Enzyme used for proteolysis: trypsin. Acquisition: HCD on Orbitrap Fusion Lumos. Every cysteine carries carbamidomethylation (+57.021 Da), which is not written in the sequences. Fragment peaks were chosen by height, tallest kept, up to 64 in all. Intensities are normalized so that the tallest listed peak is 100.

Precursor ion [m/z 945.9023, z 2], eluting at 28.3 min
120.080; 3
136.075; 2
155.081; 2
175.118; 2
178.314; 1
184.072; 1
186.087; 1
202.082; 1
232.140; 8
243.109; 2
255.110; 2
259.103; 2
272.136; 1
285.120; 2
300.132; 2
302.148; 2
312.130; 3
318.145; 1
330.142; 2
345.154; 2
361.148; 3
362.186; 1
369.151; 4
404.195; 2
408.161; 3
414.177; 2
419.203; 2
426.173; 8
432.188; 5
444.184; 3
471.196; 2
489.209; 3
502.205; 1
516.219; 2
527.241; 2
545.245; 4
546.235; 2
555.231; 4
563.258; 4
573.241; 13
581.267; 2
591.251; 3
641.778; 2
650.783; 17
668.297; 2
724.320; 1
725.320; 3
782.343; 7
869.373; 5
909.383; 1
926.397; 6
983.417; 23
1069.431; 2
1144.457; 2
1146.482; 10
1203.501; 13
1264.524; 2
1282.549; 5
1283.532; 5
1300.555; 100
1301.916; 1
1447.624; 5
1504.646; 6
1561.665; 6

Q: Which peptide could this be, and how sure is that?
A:
1. GSGGAGGFPGYGGSGGSGYEGR [very strong]

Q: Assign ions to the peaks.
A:
m/z 175.118: y1
m/z 232.140: y2
m/z 581.267: y5
m/z 668.297: y6
m/z 725.320: y7
m/z 782.343: y8
m/z 869.373: y9
m/z 926.397: y10
m/z 983.417: y11
m/z 1146.482: y12
m/z 1203.501: y13
m/z 1300.555: y14
m/z 650.783: y14++
m/z 1447.624: y15
m/z 724.320: y15++
m/z 1504.646: y16
m/z 1561.665: y17
m/z 202.082: b3
m/z 259.103: b4
m/z 330.142: b5
m/z 444.184: b7
m/z 591.251: b8
m/z 563.258: y5-H2O
m/z 1282.549: y14-H2O
m/z 1283.532: y14-NH3
m/z 641.778: y14-H2O++
m/z 184.072: b3-H2O
m/z 312.130: b5-H2O
m/z 369.151: b6-H2O
m/z 426.173: b7-H2O
m/z 573.241: b8-H2O
m/z 302.148: a5
m/z 155.081: PG internal
m/z 186.087: GGA internal
m/z 243.109: GGAG internal
m/z 318.145: PGY internal
m/z 432.188: PGYGG internal
m/z 120.080: imm(F)
m/z 136.075: imm(Y)